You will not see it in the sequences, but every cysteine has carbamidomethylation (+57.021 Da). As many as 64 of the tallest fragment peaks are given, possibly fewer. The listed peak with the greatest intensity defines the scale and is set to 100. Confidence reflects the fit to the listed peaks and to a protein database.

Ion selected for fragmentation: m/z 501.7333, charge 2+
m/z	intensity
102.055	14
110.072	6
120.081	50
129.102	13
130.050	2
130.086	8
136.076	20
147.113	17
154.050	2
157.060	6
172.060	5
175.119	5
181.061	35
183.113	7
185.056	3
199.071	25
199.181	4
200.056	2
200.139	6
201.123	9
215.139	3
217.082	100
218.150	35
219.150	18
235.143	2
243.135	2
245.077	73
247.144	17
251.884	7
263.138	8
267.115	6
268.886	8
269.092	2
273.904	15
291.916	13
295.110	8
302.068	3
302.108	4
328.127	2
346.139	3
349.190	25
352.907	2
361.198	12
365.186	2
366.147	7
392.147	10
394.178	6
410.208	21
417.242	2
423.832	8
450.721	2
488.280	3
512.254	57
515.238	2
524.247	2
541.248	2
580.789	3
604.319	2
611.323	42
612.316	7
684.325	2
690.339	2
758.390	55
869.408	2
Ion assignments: 147.113 [y1] | 218.150 [y2] | 349.190 [y3] | 512.254 [y4] | 611.323 [y5] | 758.390 [y6] | 245.077 [b2] | 392.147 [b3] | 129.102 [y1-H2O] | 130.086 [y1-NH3] | 200.139 [y2-H2O] | 201.123 [y2-NH3] | 217.082 [a2] | 219.150 [int FV-CO] | 235.143 [int VY-CO] | 247.144 [int FV] | 263.138 [int VY] | 267.115 [int YM-CO] | 295.110 [int YM] | 366.147 [int YMA] | 394.178 [int VYM] | 410.208 [int FVY] | 541.248 [int FVYM] | 102.055 [imm E] | 120.081 [imm F] | 136.076 [imm Y]
Call: DEFVYMAK 0.99
Theoretical neutral mass: 1001.4528 Da; Explained intensity: 75%; Bonds covered: 6 of 7; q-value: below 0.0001; Observed mass: 1001.452 Da; Order not shown by the fragments: D1-E2

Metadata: The biological source of the sample is Arabidopsis thaliana. Atlas of the proteome and phosphoproteome of 30 tissues of Arabidopsis thaliana Col-0, with protein complex profiling by size-exclusion chromatography in leaf, flower and root, and a seed protein chase experiment with cycloheximide or MG132 over 8 to 24 h. Each sample was deeply fractionated offline, so runs are fractions of samples. Recorded for this sample: strain: Columbia-0; genotype: wild type. Proteolysis was carried out with trypsin. Fragmentation by HCD; spectra measured on Q Exactive HF.